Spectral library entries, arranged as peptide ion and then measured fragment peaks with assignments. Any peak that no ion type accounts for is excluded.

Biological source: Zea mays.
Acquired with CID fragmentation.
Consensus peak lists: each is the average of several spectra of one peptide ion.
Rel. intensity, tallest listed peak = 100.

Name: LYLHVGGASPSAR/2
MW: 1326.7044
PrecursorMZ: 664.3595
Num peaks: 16
237.127 11 HV internal
277.153 5 b_2
285.150 8 VGGA internal
469.737 15 y_10²⁺
499.298 9 a_4
526.275 16 y_11²⁺
527.294 23 b_4
598.365 8 a_5
607.808 11 y_12²⁺
626.354 17 b_5
645.314 16 y_7
655.331 6 p-H2O²⁺
702.343 100 y_8
783.391 5 y_9-H2O
801.414 71 y_9
938.466 17 y_10
Match probability: 0.99

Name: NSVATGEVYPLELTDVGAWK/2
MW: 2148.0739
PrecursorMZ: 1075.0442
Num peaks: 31
301.145 19 b_3
372.181 24 b_4
455.217 16 b_5-H2O
456.213 9 b_5-H2O M+1
461.243 27 y_4
473.227 26 b_5
512.238 10 b_6-H2O
530.248 11 b_6
560.311 12 y_5
631.295 8 a_7
641.279 16 b_7-H2O
642.270 15 b_7-NH3
659.290 57 b_7
675.337 13 y_6
730.363 14 a_8
740.347 31 b_8-H2O
741.340 27 b_8-NH3
758.357 100 b_8
776.383 20 y_7
889.461 23 y_8
893.423 11 a_9
903.408 22 b_9-H2O
904.400 23 b_9-NH3
921.419 71 b_9
924.959 14 y_17²⁺
974.493 9 y_18²⁺
1066.026 19 p-H2O²⁺
1131.567 8 b_11
1228.642 65 y_11
1391.704 30 y_12
1490.772 8 y_13
Match probability: 0.99

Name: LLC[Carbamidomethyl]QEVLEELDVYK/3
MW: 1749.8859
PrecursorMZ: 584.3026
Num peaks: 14
387.199 12 b_3
418.130 27 C[Carbamidomethyl]QE internal
515.257 23 b_4
524.266 33 y_4
616.303 17 a_5
637.346 40 y_5
644.297 90 b_5
715.368 13 a_6
743.365 52 b_6
766.385 73 y_6
856.448 14 b_7
877.416 28 y_7-H2O
895.428 100 y_7
1008.515 39 y_8
Match probability: 0.99